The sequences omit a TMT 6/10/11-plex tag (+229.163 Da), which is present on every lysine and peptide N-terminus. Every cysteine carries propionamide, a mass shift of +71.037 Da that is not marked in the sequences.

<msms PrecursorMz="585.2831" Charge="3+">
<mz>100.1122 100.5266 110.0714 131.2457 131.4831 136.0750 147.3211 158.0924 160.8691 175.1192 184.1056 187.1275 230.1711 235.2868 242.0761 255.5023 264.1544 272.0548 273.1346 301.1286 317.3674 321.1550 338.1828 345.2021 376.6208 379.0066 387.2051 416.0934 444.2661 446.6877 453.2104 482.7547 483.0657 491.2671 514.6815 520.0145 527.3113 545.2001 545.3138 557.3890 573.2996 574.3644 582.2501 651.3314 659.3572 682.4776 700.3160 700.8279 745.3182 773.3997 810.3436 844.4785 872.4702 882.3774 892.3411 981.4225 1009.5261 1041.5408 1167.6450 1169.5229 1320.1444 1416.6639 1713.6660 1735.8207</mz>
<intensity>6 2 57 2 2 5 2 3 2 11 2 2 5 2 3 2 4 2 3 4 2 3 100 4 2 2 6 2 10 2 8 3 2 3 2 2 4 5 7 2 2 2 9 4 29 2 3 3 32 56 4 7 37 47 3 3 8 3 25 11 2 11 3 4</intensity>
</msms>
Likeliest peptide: DVTNNVHYEN(+0.98)YR (firm, 99%)
Error: +0.3 ppm; Share of listed intensity explained: 77%; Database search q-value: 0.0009; Source protein: Septin-7 (Septin7, O55131); Residues: 298-309; Taxon: Mus musculus
Explained peaks: y1 = 175.1192, y2 = 338.1828, y3 = 453.2104, y4 = 582.2501, y5 = 745.3182, y6 = 882.3774, b2 = 444.2661, b3 = 545.3138, b4 = 659.3572, b5 = 773.3997, b6 = 872.4702, b7 = 1009.5261, b10 = 1416.6639, y1-NH3 = 158.0924, y2-NH3 = 321.1550, b10-NH3^2+ = 700.3160, a6 = 844.4785, HY-CO internal = 273.1346, HY internal = 301.1286, HYEN(+0.98) internal = 545.2001, imm H = 110.0714, imm Y = 136.0750, cleaved tag = 230.1711

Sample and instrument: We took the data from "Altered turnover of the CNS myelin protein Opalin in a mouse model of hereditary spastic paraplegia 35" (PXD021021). The sample analysed here came from Mus musculus. Sample details: material: brain myelin; mixed conditions: wild type and FA2H knockout at 6, 13 and 17 months. Proteins were digested with trypsin. Instrument = LTQ Orbitrap Velos. The peak lists were processed by MaxQuant, which moves fragments of known charge to their 1+ m/z.